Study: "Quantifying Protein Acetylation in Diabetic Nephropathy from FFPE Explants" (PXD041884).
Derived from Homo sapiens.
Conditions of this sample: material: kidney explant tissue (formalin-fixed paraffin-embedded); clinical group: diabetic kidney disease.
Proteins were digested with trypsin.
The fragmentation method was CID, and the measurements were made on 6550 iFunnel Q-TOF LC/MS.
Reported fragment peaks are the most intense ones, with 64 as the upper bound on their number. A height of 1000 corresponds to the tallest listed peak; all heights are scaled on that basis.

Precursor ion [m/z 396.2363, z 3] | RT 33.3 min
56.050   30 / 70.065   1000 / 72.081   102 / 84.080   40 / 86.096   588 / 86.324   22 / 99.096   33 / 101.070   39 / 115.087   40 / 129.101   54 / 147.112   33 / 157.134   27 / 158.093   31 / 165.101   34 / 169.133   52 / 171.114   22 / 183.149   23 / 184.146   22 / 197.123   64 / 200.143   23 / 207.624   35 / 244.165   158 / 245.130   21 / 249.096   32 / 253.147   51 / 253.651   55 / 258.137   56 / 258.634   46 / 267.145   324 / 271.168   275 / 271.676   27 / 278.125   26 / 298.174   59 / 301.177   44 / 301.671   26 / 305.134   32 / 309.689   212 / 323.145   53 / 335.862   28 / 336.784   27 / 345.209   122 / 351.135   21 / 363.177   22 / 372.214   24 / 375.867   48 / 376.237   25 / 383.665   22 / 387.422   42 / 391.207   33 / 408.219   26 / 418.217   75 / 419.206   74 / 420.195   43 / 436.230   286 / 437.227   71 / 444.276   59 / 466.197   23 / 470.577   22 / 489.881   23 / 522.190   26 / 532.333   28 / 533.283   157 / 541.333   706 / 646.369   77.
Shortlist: {"QHGIPIPVTPK": 0.99}
PTMs: none
Elemental formula: C55H91N15O14
Calculated monoisotopic mass: 1185.6870 Da
Explained intensity: 76%
Bonds covered: 8 of 10
Assignments: 70.065 (imm P), 72.081 (imm V), 84.080 (imm K-NH3), 86.096 (imm L/I), 101.070 (a1+), 129.101 (y1-H2O+), 147.112 (y1+), 171.114 (internal GI), 244.165 (y2+), 249.096 (b2-NH3+), 258.137 (b5-H2O++), 258.634 (b5-NH3++), 267.145 (b5++), 271.168 (y5++), 298.174 (internal PVT), 305.134 (b3-H2O+), 323.145 (b3+), 345.209 (y3+), 372.214 (b7++), 376.237 (y7++), 418.217 (b4-H2O+), 419.206 (b4-NH3+), 436.230 (b4+), 444.276 (y4+), 533.283 (b5+), 541.333 (y5+), 646.369 (b6+)